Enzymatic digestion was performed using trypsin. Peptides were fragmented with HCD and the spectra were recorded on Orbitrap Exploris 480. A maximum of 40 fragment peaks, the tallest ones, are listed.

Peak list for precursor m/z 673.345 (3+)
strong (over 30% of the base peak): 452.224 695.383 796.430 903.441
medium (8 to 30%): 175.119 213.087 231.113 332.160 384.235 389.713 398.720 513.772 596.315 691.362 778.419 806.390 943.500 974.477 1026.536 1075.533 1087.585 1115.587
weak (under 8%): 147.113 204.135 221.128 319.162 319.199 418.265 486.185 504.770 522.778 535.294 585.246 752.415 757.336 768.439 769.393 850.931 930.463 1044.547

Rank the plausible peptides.
  RLNPDVTFTAPDGSEVTAK (99%)

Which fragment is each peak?
147.113 (y1), 319.199 (y3), 418.265 (y4), 691.362 (y7), 806.390 (y8), 903.441 (y9), 452.224 (y9 2+), 974.477 (y10), 1075.533 (y11), 384.235 (b3), 596.315 (b5), 695.383 (b6), 796.430 (b7), 398.720 (b7 2+), 943.500 (b8), 1044.547 (b9), 522.778 (b9 2+), 1115.587 (b10), 778.419 (b7-H2O), 389.713 (b7-H2O 2+), 1026.536 (b9-H2O), 513.772 (b9-H2O 2+), 768.439 (a7), 1087.585 (a10), 213.087 (internal PD), 486.185 (internal PDGSE)